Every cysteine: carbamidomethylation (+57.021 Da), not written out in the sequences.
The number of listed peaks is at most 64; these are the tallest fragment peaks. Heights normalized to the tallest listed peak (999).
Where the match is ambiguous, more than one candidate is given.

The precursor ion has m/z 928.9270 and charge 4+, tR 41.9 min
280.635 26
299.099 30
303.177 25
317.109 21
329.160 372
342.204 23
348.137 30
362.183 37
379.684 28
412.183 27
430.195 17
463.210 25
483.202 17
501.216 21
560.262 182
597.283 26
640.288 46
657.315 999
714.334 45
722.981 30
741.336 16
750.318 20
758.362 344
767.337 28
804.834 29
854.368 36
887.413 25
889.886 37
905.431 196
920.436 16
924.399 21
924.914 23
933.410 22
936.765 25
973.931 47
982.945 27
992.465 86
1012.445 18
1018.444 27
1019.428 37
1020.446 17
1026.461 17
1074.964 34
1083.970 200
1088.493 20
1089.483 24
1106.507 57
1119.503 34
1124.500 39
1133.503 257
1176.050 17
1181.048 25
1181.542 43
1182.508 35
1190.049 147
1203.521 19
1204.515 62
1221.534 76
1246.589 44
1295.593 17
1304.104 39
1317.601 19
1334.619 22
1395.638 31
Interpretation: MSFSSNLN(deam)HYGMTHVASVSDVLLDNSFTPPCQR
Estimated confidence: medium, 70%
Also possible: MSFSSN(deam)LNHYGMTHVASVSDVLLDNSFTPPCQR (very low, 20%)
Protein: Acetyl-CoA carboxylase 1 (ACACA, Q13085)
Protein positions: 1200-1232
Protein's organism: Homo sapiens
Observed mass: 3711.679 Da
Interpreted peaks under the best match:
mz,ion
280.635,y4^2
299.099,int(DNS-H2O)
303.177,y2
317.109,int(DNS)
329.160,y5^2
342.204,int(LLD)
348.137,b3-H2O
379.684,y6^2
430.195,int(SNLN(deam))
463.210,y3
483.202,int(PPCQ)
501.216,b9-H2O^2
560.262,y4
640.288,y5-NH3
657.315,y5
722.981,b20^3
741.336,y6-NH3
750.318,b7-NH3
758.362,y6
767.337,b7
804.834,b14^2
854.368,b15^2
887.413,y7-H2O
889.886,b16^2
905.431,y7
924.399,b17-H2O^2
933.410,b17^2
936.765,b26^3
973.931,b18-H2O^2
982.945,b18^2
992.465,y8
1019.428,b9
1026.461,b19^2
1074.964,b20-H2O^2
1083.970,b20^2
1088.493,y9-H2O
1089.483,y9-NH3
1106.507,y9
1124.500,b21-H2O^2
1133.503,b21^2
1181.048,b22-H2O^2
1181.542,b22-NH3^2
1190.049,b22^2
1203.521,y10-H2O
1204.515,y10-NH3
1221.534,y10
1246.589,b23^2
1295.593,b24-NH3^2
1304.104,b24^2
1317.601,y11-NH3
1334.619,y11
1395.638,b26-H2O^2

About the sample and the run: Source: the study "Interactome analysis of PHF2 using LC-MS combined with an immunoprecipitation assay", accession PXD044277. organism=Homo sapiens. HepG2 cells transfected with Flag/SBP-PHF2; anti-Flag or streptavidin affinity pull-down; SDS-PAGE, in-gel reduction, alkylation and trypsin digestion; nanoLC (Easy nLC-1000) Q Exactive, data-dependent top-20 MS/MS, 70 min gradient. The protein sample was treated with trypsin for digestion. For these measurements the instrument was Q Exactive and fragmentation was done by HCD.